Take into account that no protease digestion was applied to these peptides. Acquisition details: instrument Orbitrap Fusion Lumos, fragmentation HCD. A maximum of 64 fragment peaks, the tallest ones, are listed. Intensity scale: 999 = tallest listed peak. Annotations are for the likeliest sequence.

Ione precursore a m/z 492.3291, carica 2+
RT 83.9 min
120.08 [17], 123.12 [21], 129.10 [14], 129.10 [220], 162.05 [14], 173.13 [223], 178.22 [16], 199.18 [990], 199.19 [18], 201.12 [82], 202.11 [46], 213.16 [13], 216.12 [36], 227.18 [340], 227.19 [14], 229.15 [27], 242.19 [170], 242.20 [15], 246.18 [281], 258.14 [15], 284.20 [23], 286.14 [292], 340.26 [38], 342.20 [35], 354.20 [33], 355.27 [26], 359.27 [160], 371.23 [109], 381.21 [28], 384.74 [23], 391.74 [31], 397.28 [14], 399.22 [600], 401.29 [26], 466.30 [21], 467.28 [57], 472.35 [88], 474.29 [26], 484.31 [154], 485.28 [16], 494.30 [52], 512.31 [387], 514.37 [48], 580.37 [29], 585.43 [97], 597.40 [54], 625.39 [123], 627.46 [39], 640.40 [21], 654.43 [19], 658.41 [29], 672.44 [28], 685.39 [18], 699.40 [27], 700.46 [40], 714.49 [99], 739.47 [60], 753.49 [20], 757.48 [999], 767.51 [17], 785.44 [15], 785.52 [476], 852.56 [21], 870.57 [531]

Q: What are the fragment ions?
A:
  246.18 y2 +KV
  359.27 y3 +L
  472.35 y4 +L
  585.43 y5 +I
  700.46 y6 +D
  757.48 y7 +G
  870.57 y8 +L
  227.18 b2 +IL
  284.20 b3 +G
  399.22 b4 +D
  512.31 b5 +I
  625.39 b6 +L
  229.15 y2-NH3
  739.47 y7-H2O
  852.56 y8-H2O
  381.21 b4-H2O
  494.30 b5-H2O
  199.18 a2
  371.23 a4
  484.31 a5
  597.40 a6
  242.19 internal LK
  286.14 internal LGD
  340.26 internal ILL
  342.20 internal DIL
  355.27 internal LLK

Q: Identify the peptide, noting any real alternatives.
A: ILGDILLKV
Match confidence: 99%
Close rivals: nothing close
Likely co-fragmented peptide: TVASLLLRI, 2+, precursor 493.32. Ions: b2 201.12, y3 401.29, y4 514.37, y5 627.46, y6 714.49, y7 785.52